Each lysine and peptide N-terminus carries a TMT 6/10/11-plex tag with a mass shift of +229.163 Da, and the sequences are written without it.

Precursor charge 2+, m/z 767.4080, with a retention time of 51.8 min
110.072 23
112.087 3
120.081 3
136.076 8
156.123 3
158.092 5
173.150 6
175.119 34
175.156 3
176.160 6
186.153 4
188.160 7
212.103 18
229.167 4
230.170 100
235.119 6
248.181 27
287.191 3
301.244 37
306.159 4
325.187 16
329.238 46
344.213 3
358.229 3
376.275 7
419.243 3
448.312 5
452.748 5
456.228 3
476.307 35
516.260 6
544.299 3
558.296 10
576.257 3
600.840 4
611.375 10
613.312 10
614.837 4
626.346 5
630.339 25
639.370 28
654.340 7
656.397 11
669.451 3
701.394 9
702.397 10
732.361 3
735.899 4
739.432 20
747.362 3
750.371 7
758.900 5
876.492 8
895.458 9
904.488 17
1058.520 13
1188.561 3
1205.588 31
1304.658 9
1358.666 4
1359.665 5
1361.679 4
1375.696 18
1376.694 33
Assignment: VFYQHPNLMR, probability 0.99
Formula: C68[13C]4H109N18[15N]O16S
Precursor error: -7.2 ppm
Explained intensity: 70%
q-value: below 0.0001
Assignments:
230.170,intact tag
329.238,b1
301.244,a1
476.307,b2
175.119,y1
1205.588,y9
639.370,b3
630.339,y5
110.072,immonium H
212.103,PN internal
904.488,b5
325.187,PNL internal
1058.520,y8
558.296,b7++
611.375,a3
613.312,y5-NH3
895.458,y7
876.492,a5
136.076,immonium Y
750.371,y6-NH3
516.260,y4-NH3
235.119,HP internal
758.900,precursor-NH3++
158.092,y1-NH3
448.312,a2
452.748,b5++
306.159,y2
614.837,b8++
112.087,immonium R-NH3
120.081,immonium F
419.243,y3
456.228,PNLM internal
1188.561,y9-NH3
576.257,FYQH internal

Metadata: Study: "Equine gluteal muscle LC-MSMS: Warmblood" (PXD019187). Organism(s): Equus caballus. Sample conditions: strain: Warmblood; material: gluteus medius muscle; mixed groups: myofibrillar myopathy and control horses in one TMT10 set; extract: RIPA buffer protein extract, tryptic peptides. Digestion protease: trypsin. The spectra were recorded on Q Exactive HF.